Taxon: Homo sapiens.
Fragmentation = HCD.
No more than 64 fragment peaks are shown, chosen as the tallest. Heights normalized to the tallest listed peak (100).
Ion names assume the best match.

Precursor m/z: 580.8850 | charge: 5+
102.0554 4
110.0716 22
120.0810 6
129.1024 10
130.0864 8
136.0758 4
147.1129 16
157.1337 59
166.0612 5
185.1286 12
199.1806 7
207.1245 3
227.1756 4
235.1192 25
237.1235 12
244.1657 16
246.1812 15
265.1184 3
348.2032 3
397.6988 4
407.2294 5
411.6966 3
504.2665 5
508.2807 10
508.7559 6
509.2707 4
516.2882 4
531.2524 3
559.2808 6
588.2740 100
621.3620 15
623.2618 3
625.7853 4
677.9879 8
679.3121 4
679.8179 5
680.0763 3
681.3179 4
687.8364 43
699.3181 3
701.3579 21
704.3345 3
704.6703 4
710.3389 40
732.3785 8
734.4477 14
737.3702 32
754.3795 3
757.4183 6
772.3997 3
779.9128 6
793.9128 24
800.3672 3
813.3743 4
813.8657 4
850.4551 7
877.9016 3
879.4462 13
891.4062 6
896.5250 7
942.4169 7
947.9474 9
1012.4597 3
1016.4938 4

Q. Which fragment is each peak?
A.
immonium E	102.0554
immonium H	110.0716
immonium F	120.0810
y1-H2O	129.1024
y1-NH3	130.0864
y1	147.1129
a2	157.1337
b2	185.1286
y2	246.1812
int. PHL	348.2032
y4	504.2665
y8++	508.7559
y9++	559.2808
int. PHLC[Carbamidomethyl]D	623.2618
y16+++	677.9879
y17+++	710.3389
y6	732.3785
b8-H2O	754.3795
b8	772.3997
y7	879.4462
y14++	891.4062
y15++	947.9474

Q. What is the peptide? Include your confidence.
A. ALGSARTDPHLC[Carbamidomethyl]DFLETHFLDEEVK
Confidence: firm, 99%

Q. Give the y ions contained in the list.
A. y1, y2, y4, y6, y7, y8, y9, y14, y15, y16 and y17.